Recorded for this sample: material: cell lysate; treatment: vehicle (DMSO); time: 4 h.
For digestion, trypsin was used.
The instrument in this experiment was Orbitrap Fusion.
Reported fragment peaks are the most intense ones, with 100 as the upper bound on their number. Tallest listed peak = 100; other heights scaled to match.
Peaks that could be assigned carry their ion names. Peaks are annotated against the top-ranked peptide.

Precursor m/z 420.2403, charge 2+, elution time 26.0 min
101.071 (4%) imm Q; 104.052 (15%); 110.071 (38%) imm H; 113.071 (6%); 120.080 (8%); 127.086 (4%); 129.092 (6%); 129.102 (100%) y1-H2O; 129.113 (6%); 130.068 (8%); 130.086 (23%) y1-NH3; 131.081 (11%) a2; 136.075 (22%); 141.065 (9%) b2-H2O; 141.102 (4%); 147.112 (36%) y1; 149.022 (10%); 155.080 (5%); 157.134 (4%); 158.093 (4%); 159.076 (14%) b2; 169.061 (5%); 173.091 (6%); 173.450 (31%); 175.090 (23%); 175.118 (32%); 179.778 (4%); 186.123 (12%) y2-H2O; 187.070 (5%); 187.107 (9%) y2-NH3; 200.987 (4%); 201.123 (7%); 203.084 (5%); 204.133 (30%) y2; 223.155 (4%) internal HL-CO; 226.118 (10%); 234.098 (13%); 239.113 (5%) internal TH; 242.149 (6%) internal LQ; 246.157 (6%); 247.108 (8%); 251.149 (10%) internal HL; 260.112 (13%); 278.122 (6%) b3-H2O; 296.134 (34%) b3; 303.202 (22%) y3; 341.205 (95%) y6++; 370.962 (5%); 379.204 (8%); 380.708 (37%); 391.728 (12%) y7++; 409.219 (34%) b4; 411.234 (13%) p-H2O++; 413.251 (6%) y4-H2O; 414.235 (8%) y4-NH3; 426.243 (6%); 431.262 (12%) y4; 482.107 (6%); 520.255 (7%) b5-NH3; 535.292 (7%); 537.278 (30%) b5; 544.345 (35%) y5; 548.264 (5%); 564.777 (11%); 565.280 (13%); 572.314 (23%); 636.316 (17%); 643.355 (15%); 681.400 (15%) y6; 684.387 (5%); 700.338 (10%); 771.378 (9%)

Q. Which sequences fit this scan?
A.
1. GTHLQVGK	very strong

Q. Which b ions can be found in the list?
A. b2, b3, b4 and b5.

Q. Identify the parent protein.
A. Alcohol dehydrogenase, iron-dependent (CLOSTASPAR_01344, C0CWH8, [Clostridium] asparagiforme), residues 17 to 24.